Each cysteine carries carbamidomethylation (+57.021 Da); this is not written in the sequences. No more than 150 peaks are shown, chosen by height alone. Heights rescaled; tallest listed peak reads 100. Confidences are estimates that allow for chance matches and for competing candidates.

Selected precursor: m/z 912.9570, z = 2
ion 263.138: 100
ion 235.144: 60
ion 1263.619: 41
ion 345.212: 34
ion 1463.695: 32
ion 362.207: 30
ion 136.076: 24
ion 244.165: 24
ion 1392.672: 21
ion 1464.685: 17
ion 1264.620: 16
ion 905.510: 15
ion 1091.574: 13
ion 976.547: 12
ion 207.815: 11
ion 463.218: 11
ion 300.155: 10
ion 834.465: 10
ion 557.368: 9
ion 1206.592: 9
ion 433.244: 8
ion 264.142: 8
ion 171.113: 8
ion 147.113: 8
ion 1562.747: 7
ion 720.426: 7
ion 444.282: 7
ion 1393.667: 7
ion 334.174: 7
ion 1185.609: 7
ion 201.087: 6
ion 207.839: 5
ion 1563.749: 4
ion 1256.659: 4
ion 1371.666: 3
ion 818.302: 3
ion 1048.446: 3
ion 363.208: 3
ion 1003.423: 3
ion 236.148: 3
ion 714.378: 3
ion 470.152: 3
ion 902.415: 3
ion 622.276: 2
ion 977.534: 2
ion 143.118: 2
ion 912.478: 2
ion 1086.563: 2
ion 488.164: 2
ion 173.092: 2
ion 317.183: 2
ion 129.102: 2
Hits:
1) VYVAEGDDAANYLVTPK | 99%
Modifications: none
Bonds covered: 15 of 16
From protein: Electron transfer flavoprotein alpha subunit (RAM_08405, A0A9R0NT91)
Location: 58-74
Precursor neutral mass: 1823.899 Da
Order taken from the database: V1-Y2
Annotated peaks: y1-H2O (129.102), imm. Y (136.076), int. VA-CO (143.118), y1 (147.113), int. VA (171.113), int. AE-CO (173.092), int. AE (201.087), a2 (235.144), a2 M+1 (236.148), y2 (244.165), b2 (263.138), b2 M+1 (264.142), int. VAE (300.155), int. YVA (334.174), y3 (345.212), b3 (362.207), b3 M+1 (363.208), b4 (433.244), y4 (444.282), int. YVAE (463.218), y5 (557.368), y6 (720.426), y7 (834.465), y8 (905.510), y9 (976.547), y10 (1091.574), y11 (1206.592), y12 (1263.619), y12 M+1 (1264.620), y13 (1392.672), y13 M+1 (1393.667), y14 (1463.695), y15 (1562.747), y15 M+1 (1563.749)

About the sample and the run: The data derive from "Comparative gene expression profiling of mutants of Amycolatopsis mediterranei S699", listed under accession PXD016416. The sample was sourced from Amycolatopsis mediterranei S699. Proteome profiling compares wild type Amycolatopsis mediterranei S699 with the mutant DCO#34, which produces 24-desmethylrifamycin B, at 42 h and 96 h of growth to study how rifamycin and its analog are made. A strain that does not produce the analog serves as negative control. Recorded for this sample: material: cells. Proteolysis was carried out with trypsin. The mass spectrometer used for acquisition was Q Exactive.